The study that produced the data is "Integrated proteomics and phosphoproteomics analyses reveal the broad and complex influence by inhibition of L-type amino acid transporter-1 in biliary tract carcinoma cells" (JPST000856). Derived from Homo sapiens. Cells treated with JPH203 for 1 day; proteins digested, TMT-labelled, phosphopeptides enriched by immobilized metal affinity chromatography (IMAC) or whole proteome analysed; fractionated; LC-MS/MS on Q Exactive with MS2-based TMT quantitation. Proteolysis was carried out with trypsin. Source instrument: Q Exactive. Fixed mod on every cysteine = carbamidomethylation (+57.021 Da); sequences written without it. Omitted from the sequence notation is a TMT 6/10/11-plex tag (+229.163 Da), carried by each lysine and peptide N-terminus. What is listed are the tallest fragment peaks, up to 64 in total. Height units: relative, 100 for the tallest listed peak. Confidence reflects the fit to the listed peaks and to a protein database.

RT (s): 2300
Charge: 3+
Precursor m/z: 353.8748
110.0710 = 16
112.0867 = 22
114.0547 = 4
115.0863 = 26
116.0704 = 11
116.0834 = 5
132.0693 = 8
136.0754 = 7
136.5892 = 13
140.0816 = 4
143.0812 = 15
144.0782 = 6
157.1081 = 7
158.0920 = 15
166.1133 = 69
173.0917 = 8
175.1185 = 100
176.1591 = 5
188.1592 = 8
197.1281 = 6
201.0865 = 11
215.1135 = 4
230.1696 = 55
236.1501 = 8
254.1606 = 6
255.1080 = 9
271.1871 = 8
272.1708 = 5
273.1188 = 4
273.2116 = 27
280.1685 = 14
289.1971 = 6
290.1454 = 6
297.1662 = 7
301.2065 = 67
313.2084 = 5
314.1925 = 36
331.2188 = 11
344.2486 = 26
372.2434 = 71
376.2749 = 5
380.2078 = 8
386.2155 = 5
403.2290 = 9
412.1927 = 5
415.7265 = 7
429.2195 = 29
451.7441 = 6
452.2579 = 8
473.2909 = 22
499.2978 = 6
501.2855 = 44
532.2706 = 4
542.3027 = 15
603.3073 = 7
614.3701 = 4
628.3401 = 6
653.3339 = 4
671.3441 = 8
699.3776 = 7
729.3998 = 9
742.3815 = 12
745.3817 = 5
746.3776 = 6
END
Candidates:
#1 AAELDRR (confidence 99%)
Molecular formula: C41[13C]4H79N14[15N]O14
Theoretical neutral mass: 1058.6035 Da
Explained intensity: 71%
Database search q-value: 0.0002
Neutral mass: 1058.603 Da
Order not fixed by the main ion series: none
Marked peaks: 112.0867 immonium R-NH3 | 157.1081 y1-H2O | 158.0920 y1-NH3 | 166.1133 y2²⁺ | 173.0917 int. AE-CO | 175.1185 y1 | 201.0865 int. AE | 215.1135 y3-NH3²⁺ | 230.1696 whole tag | 273.2116 a1 | 280.1685 y4²⁺ | 301.2065 b1 | 313.2084 y2-H2O | 314.1925 y2-NH3 | 331.2188 y2 | 344.2486 a2 | 372.2434 b2 | 380.2078 y6²⁺ | 429.2195 y3-NH3 | 473.2909 a3 | 501.2855 b3 | 542.3027 y4-NH3 | 614.3701 b4 | 671.3441 y5-NH3 | 729.3998 b5 | 742.3815 y6-NH3